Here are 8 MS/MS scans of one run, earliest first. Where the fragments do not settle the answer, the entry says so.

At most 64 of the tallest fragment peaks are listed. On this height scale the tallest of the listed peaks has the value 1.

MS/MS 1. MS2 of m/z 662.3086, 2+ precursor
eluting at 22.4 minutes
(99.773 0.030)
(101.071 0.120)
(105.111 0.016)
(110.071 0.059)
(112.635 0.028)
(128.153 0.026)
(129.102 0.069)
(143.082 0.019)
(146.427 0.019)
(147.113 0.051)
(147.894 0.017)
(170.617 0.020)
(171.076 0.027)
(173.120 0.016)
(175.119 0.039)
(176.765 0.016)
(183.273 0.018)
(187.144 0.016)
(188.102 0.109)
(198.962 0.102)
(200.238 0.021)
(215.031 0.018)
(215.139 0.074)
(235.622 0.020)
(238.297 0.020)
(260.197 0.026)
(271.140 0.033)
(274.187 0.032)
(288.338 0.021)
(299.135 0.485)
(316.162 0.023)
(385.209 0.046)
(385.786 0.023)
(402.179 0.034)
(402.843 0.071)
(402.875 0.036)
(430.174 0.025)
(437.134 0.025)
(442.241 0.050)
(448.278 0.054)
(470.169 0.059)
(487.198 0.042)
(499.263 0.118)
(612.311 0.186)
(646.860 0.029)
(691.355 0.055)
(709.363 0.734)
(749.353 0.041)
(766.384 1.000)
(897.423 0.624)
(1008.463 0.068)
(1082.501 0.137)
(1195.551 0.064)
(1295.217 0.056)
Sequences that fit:
1) GAP(+15.99)GQMGPP(+15.99)GPP(+15.99)GR - moderate, 70%
Fragment assignments:
175.12  y1
442.24  y4
499.26  y5
612.31  y6
709.36  y7
766.38  y8
897.42  y9
1082.50  y11
1195.55  y12
299.14  b4
749.35  y8-NH3
1008.46  y10-NH3
101.07  a2
271.14  a4
143.08  int(P(+15.99)G-CO)
171.08  int(P(+15.99)G)
430.17  int(P(+15.99)GQM)
487.20  int(P(+15.99)GQMG)

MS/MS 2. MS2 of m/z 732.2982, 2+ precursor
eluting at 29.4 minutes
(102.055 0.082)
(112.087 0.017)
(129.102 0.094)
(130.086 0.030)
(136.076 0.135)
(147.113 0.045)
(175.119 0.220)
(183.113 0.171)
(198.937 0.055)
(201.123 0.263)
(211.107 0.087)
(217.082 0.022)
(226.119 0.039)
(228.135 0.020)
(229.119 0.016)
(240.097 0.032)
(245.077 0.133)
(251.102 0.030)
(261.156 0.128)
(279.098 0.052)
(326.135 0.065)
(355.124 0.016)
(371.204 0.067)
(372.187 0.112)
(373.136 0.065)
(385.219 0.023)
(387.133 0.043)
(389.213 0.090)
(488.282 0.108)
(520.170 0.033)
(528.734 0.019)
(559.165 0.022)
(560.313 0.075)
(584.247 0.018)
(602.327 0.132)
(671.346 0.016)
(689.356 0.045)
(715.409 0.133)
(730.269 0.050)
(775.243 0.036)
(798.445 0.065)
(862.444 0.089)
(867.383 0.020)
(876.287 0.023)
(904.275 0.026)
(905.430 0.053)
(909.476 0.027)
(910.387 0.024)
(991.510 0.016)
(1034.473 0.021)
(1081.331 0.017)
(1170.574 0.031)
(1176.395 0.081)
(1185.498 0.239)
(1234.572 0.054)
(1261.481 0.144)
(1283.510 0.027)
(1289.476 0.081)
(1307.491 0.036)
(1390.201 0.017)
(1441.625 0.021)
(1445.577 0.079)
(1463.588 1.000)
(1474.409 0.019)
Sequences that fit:
1) YDEESEEASNLR plus a sodium ion in place of a proton (+21.982 Da), site not determined - strong, 90%
Fragment assignments:
175.12  y1
560.31  y5
689.36  y6
905.43  y8
1034.47  y9
1185.50  y10
279.10  b2
559.17  b4
775.24  b6
904.28  b7
1176.40  b10
1289.48  b11
385.22  y3-NH3
671.35  y6-H2O
584.25  y10-H2O²⁺
1283.51  y11-NH3
251.10  a2
876.29  a7
1261.48  a11
1463.59  p
102.06  imm(E)
112.09  imm(R-NH3)
136.08  imm(Y)

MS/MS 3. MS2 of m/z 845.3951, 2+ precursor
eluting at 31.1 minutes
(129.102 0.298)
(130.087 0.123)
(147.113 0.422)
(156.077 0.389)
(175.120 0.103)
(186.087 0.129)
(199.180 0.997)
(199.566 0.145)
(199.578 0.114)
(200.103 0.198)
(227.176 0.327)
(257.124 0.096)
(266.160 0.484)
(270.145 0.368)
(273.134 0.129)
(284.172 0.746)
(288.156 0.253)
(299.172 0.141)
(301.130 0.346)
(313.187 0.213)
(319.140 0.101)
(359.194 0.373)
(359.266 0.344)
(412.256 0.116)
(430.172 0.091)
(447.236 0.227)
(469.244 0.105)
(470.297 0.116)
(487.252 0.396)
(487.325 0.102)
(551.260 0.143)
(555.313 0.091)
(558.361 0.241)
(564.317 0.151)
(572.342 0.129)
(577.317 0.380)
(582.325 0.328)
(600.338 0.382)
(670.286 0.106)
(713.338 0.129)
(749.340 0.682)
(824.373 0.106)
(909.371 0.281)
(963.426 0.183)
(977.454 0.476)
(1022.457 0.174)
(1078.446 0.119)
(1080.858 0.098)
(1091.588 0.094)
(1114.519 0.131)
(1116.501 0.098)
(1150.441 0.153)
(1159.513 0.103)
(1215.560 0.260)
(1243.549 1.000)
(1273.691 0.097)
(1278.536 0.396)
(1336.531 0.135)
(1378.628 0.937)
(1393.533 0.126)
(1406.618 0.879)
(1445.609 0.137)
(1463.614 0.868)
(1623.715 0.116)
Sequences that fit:
1) LIGQAEDVEHEYHK with a sodium ion in place of a proton (+21.982 Da); the site is not settled - strong, 90%
Fragment assignments:
147.11  y1
284.17  y2
447.24  y3
713.34  y5
963.43  y7
1078.45  y8
1278.54  y10
1463.61  y12
227.18  b2
412.26  b4
977.45  b9
1114.52  b10
1243.55  b11
1406.62  b12
129.10  y1-H2O
130.09  y1-NH3
266.16  y2-H2O
1445.61  y12-H2O
199.18  a2
1215.56  a11
1378.63  a12
186.09  int(GQ)
200.10  int(QA)
257.12  int(GQA)
273.13  int(YH-CO)
299.17  int(IGQ)
301.13  int(YH)
430.17  int(HEY)

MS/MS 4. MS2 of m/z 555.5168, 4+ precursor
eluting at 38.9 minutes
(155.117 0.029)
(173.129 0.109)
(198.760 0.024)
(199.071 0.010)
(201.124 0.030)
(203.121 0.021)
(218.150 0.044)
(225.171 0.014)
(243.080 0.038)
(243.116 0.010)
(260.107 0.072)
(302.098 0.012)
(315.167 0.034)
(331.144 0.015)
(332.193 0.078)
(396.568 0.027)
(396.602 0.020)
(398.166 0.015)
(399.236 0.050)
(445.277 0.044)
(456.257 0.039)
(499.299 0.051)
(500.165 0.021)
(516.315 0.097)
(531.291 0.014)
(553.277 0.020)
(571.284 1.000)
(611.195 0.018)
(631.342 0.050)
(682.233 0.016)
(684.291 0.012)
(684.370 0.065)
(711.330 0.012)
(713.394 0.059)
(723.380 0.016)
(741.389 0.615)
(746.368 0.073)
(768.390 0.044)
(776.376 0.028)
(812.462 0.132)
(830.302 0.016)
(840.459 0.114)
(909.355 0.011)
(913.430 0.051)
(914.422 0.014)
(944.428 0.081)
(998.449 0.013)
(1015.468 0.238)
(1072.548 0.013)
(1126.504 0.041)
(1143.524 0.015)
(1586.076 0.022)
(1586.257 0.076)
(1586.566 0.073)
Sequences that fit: none found

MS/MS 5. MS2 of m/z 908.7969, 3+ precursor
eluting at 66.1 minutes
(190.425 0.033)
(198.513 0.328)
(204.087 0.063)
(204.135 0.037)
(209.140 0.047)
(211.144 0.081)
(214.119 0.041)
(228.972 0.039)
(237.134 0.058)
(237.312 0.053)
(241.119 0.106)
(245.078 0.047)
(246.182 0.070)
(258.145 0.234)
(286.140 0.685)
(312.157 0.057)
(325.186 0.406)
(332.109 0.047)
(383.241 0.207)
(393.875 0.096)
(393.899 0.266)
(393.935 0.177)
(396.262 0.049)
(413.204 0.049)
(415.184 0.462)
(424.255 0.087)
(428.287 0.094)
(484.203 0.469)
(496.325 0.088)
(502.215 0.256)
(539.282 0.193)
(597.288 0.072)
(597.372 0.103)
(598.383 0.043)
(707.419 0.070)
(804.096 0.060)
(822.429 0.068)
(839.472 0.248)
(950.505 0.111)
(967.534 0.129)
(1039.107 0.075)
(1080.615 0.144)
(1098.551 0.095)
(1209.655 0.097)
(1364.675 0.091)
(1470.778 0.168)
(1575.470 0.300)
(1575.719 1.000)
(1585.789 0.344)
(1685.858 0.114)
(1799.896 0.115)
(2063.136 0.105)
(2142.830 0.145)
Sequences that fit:
1) (+57.02)-LDESLTPINVDFNELQNQTLHVK - moderate, 75%
Fragment assignments:
246.18  y2
383.24  y3
496.33  y4
597.37  y5
839.47  y7
967.53  y8
1080.62  y9
1209.66  y10
1470.78  y12
1585.79  y13
286.14  b2
415.18  b3
502.22  b4
707.42  y6-H2O
950.51  y8-NH3
484.20  b4-H2O
597.29  b5-H2O
258.15  a2
209.14  int(HV-CO)
211.14  int(PI)
214.12  int(NV)
237.13  int(HV)
245.08  int(DE)
325.19  int(PIN)
332.11  int(DES)
424.26  int(PINV)
539.28  int(PINVD)

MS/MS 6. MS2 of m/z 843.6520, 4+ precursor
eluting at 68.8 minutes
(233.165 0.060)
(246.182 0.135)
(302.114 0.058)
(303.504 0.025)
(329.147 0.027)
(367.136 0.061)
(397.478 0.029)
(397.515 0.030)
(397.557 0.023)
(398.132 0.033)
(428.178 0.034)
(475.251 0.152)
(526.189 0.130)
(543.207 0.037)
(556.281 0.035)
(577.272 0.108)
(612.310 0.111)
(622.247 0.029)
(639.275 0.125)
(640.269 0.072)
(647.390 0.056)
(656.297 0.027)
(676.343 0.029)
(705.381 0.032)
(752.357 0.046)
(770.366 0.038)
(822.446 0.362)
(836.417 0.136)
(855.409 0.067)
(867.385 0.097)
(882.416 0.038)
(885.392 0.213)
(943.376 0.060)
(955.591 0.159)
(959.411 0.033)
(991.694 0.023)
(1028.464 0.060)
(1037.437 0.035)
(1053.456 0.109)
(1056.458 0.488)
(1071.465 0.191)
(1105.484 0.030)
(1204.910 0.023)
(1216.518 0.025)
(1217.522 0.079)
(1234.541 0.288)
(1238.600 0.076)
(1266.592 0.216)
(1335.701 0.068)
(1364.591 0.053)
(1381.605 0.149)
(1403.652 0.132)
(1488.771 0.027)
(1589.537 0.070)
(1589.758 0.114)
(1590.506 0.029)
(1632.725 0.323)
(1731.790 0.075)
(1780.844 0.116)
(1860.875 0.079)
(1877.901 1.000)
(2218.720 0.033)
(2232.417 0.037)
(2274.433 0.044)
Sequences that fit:
1) EN(+0.98)GNQLIDWYFIPAGSDDDREIPLHNDVK - moderate, 75%
2) ENGN(+0.98)QLIDWYFIPAGSDDDREIPLHNDVK - very weak, 15%
The site of the modification is ambiguous.
Fragment assignments (best match):
246.18  y2
475.25  y4
612.31  y5
822.45  y7
1335.70  y11
855.41  y15²⁺
1780.84  y16
1877.90  y17
770.37  b7
885.39  b8
1071.47  b9
1234.54  b10
1381.61  b11
882.42  y16-NH3²⁺
1860.88  y17-NH3
398.13  b4-H2O
526.19  b5-H2O
639.28  b6-H2O
752.36  b7-H2O
867.39  b8-H2O
1053.46  b9-H2O
1216.52  b10-H2O
1217.52  b10-NH3
1364.59  b11-NH3
302.11  int(DW)
329.15  int(NDV)
367.14  int(HND)
428.18  int(PAGSD)
543.21  int(PAGSDD)
577.27  int(PLHND)
676.34  int(PLHNDV)

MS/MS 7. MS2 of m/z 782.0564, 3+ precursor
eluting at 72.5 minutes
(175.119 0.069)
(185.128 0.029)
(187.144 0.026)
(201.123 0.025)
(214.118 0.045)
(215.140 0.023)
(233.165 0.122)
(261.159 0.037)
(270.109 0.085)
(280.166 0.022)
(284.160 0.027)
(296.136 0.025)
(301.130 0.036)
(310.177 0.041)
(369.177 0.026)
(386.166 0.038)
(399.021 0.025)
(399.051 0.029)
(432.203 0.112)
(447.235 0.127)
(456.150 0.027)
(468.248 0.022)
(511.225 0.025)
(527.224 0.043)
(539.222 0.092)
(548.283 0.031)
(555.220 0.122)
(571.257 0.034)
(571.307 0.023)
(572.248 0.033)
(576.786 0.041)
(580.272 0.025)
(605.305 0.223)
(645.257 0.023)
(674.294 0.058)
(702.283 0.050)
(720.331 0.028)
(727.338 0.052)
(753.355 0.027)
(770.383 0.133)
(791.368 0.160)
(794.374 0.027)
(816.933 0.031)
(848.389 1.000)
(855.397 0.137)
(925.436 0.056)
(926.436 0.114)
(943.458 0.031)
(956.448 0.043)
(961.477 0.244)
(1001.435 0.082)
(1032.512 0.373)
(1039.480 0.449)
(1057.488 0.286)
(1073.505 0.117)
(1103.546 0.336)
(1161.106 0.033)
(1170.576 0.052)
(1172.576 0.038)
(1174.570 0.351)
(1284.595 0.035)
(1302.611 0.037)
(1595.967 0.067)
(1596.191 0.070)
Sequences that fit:
1) WN(+0.98)GNVVVGETLAAALGADGTHYK - weak, 60%
2) WNGN(+0.98)VVVGETLAAALGADGTHYK - very weak, 35%
The site of the modification is ambiguous.
Fragment assignments (best match):
310.18  y2
447.24  y3
548.28  y4
605.31  y5
720.33  y6
791.37  y7
848.39  y8
961.48  y9
1032.51  y10
1103.55  y11
572.25  b5
770.38  b7
956.45  b9
1057.49  b10
1170.58  b11
943.46  y9-H2O
456.15  b4-NH3
555.22  b5-NH3
753.36  b7-NH3
1039.48  b10-H2O
1172.58  p²⁺
185.13  int(LA)
187.14  int(TL-CO)
214.12  int(NV)
215.14  int(TL)
296.14  int(GTH)
301.13  int(HY)
386.17  int(N(+0.98)GNV)

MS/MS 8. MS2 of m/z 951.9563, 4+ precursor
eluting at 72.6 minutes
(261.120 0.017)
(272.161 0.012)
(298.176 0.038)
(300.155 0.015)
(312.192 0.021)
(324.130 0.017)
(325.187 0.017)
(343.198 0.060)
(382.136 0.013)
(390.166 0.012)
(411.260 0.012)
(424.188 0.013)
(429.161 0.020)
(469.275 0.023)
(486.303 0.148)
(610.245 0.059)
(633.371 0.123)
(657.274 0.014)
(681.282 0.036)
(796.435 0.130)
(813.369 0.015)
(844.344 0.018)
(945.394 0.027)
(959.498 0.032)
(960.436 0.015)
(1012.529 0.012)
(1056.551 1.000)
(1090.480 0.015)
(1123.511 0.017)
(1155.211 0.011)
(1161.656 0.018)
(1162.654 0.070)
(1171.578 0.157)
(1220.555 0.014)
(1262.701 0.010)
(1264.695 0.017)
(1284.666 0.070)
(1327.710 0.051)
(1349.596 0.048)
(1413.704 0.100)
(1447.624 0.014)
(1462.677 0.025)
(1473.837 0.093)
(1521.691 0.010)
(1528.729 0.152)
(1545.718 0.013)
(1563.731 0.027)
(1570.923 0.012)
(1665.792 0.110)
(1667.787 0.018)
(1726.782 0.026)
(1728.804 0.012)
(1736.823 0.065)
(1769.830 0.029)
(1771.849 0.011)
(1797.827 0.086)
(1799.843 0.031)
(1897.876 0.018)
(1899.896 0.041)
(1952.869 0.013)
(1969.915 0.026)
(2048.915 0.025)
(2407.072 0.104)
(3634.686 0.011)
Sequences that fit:
1) AVATPESDIDRFPYELTYAHDELDPYYFPTLR - strong, 90%
Fragment assignments:
486.30  y4
633.37  y5
796.44  y6
959.50  y7
1056.55  y8
1171.58  y9
1284.67  y10
1413.70  y11
1528.73  y12
1665.79  y13
1736.82  y14
1899.90  y15
3634.69  y30
343.20  b4
469.28  y4-NH3
325.19  b4-H2O
1545.72  b14-NH3
272.16  int(VAT)
312.19  int(PTL)
324.13  int(AHD)
382.14  int(HDE)
390.17  int(PYE)
424.19  int(PYY)
429.16  int(PESD)
657.27  int(PESDID)

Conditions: The origin of the sample is Schistosoma mansoni. Digestion was done with trypsin.